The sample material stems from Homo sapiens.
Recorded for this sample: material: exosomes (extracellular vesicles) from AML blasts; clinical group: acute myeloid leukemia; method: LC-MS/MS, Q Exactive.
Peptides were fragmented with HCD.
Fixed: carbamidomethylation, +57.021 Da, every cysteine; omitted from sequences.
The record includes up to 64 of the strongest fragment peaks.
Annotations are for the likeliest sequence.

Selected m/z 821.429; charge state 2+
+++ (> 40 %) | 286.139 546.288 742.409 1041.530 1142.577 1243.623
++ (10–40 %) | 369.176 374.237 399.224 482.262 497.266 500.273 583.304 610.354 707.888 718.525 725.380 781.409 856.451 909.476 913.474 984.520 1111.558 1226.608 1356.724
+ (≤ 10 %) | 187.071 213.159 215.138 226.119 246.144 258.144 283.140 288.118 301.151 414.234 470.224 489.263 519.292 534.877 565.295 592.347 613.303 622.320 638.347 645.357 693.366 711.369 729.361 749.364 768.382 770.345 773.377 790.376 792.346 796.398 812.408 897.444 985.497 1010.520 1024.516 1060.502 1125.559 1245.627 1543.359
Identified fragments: 246.144 y2 +LN, 374.237 y3 +K, 489.263 y4 +D, 546.288 y5 +G, 645.357 y6 +V, 742.409 y7 +P, 856.451 y8 +N, 913.474 y9 +G, 1041.530 y11 +GA, 1142.577 y12 +T, 1243.623 y13 +T, 622.320 y13^2, 187.071 b2 +AD, 286.139 b3 +V, 399.224 b4 +L, 500.273 b5 +T, 725.380 y7-NH3, 1125.559 y12-NH3, 1226.608 y13-NH3, 482.262 b5-H2O, 583.304 b6-H2O, 711.369 b8-H2O, 768.382 b9-H2O, 258.144 a3, 213.159 internal VL, 215.138 internal LT, 301.151 internal GDK, 369.176 internal PVGD, 414.234 internal GDKL, 610.354 internal PVGDKL
Peptide candidates:
1. ADVLTTGAGNPVGDKLN, confident
PTMs: none
Formula: C69H116N20O26
Calculated monoisotopic mass: 1640.8370 Da
Explained intensity: 70%
From protein: Catalase (CAT, P04040)
Location: 24-40
Protein's organism: Homo sapiens
Neutral mass: 1640.843 Da
Residues whose order the peaks leave open: A1-D2, G7-A8, L16-N17